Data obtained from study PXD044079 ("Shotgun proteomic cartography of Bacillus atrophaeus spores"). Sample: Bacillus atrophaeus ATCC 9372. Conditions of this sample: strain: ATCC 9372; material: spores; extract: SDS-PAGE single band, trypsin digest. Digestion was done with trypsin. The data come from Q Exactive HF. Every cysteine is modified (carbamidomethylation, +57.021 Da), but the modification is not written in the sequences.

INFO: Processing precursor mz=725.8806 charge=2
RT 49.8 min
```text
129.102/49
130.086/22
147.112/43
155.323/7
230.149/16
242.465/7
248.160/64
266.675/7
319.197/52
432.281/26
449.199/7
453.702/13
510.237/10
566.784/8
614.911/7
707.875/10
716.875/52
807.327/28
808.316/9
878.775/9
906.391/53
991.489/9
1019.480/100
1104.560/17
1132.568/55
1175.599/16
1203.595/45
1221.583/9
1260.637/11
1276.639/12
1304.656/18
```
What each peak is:
ion	m/z
y1-H2O	129.102
y1-NH3	130.086
y1	147.112
y2-H2O	230.149
y2	248.160
y3	319.197
y4	432.281
b7^2+	453.702
b8^2+	510.237
b9^2+	566.784
precursor-H2O^2+	716.875
b6	807.327
b7	906.391
a8	991.489
b8	1019.480
b9	1132.568
a10	1175.599
b10	1203.595
b11	1304.656
Peptide call: EYNREDVIIATK
Probability correct: 99%
PTMs: none; Chemical formula: C63H103N17O22; Theoretical neutral mass: 1449.7464 Da; Explained intensity: 86%; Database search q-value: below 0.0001; Neutral mass: 1449.747 Da